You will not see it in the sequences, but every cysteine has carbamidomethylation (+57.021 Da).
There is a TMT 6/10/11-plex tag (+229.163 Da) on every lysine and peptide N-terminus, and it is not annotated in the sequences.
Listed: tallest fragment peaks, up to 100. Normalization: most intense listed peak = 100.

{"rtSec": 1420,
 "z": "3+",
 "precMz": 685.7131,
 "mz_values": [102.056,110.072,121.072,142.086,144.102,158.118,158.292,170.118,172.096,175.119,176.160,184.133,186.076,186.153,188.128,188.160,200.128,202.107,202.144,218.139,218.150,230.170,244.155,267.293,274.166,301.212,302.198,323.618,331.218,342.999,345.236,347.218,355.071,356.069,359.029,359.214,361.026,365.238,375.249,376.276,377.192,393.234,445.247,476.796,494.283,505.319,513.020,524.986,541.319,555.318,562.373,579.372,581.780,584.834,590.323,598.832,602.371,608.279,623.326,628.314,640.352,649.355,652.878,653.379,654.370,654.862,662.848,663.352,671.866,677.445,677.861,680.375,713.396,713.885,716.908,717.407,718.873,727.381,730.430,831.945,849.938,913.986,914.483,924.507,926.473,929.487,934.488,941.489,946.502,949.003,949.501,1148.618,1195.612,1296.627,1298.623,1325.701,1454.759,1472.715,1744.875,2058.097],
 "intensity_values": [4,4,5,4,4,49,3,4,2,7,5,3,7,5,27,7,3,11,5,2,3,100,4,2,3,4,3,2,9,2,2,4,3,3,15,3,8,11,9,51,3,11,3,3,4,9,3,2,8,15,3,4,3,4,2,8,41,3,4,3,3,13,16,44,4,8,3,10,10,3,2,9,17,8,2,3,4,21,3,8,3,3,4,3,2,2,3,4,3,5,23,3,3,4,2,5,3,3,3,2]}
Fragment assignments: y1 +K at 376.276 | y2 +E at 505.319 | y3 +P at 602.371 | y4 +Q at 730.430 | y6 +SE at 946.502 | y8++ +KE at 716.908 | y10++ +TE at 831.945 | b1 +Y at 393.234 | b2 +T at 494.283 | b3 +E at 623.326 | b5++ +KE at 555.318 | b6++ +S at 598.832 | b7 +E at 1325.701 | b7++ at 663.352 | b8++ +Q at 727.381 | y2-H2O++ at 244.155 | y4-NH3 at 713.396 | y6-NH3 at 929.487 | b6-NH3++ at 590.323 | b8-NH3++ at 718.873 | a1 at 365.238 | immonium E at 102.056 | intact tag at 230.170 | y8++ isotope at 717.407
Peptide: YTEKESEQPEK, probability 99%
Elemental formula: C82[13C]12H150N17[15N]3O30
Theoretical neutral mass: 2054.1140 Da
Matched intensity: 42%
Protein match: E3 ubiquitin-protein ligase RBBP6 (Rbbp6, P97868)
Neutral mass: 2054.117 Da
Order not shown by the fragments: K4-E5

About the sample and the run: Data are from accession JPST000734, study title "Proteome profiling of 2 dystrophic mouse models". The sample analysed here came from Mus musculus. The sample: strain: C57BL/6 background; material: tibialis anterior muscle; health: mixed: healthy and Duchenne muscular dystrophy models; multiplexed genotypes: wild type, mdx, mdx52 (3 mice each); fraction: IEF fraction 53. Peptides were generated by digestion with trypsin. Instrument: Q Exactive (fragmentation by HCD).